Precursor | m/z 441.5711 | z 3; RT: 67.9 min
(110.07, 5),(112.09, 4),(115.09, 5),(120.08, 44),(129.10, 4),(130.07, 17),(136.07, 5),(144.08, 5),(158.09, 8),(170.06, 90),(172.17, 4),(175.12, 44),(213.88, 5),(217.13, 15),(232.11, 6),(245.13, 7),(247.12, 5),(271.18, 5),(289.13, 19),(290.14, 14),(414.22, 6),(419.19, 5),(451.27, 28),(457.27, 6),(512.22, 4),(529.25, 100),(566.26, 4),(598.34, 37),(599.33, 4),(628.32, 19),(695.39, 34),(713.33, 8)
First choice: RWADVPFYLR
Conf.: confident
Modifications: none; Formula: C64H91N17O14; Monoisotopic mass: 1321.6931 Da; Mass error: -1.3 ppm; Share of listed intensity explained: 64%; Bonds covered: 6 of 9; Precursor neutral mass: 1321.691 Da
Fragment ions: 112.09: immonium R-NH3, 120.08: immonium F, 136.07: immonium Y, 158.09: y1-NH3, 175.12: y1, 217.13: int. PF-CO, 245.13: int. PF, 271.18: y2-NH3, 414.22: b3, 451.27: y3, 512.22: b4-NH3, 529.25: b4, 598.34: y4, 628.32: b5, 695.39: y5

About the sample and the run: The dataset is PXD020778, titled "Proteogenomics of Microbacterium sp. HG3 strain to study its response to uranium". Species sampled: Microbacterium sp. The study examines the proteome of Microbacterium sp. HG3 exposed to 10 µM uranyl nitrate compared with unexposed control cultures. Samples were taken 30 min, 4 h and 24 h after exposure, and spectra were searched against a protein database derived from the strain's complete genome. Conditions of this sample: strain: HG3. Enzyme: trypsin. Mass spectrometer used: Q Exactive HF.